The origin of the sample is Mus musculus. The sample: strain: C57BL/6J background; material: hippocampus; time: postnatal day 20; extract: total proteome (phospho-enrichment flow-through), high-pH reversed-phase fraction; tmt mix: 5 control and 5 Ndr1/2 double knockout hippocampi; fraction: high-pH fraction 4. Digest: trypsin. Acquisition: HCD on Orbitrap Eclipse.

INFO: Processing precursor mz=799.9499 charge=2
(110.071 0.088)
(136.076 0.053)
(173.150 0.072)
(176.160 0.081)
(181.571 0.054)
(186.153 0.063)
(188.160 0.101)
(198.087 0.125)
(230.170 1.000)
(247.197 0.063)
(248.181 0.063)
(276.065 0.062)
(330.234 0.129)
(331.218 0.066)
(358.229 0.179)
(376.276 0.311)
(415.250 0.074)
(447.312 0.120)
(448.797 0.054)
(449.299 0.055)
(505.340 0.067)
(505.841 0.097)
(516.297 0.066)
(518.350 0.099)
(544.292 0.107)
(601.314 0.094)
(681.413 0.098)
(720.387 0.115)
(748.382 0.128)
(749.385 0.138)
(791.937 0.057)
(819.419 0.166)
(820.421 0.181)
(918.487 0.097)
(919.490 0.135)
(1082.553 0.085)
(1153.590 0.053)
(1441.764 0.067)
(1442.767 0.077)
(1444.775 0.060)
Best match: (+229.16)-QGEGFAVYAAK(+229.16)
Est. probability: 99%
Alternatives: none found
Mods: a TMT 6/10/11-plex tag on the N-terminus and a TMT 6/10/11-plex tag on K11
Calculated mass: 1597.8870 Da
Precursor mass error: -1.1 ppm
Explained intensity: 59%
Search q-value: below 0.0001
Species: Mus musculus
Order not fixed by the main ion series: none
Interpreted peaks: 136.076 imm(Y) | 230.170 intact tag | 330.234 a1 | 358.229 b1 | 376.276 y1 | 415.250 b2 | 447.312 y2 | 516.297 a3 | 518.350 y3 | 544.292 b3 | 601.314 b4 | 681.413 y4 | 720.387 a5 | 748.382 b5 | 819.419 b6 | 918.487 b7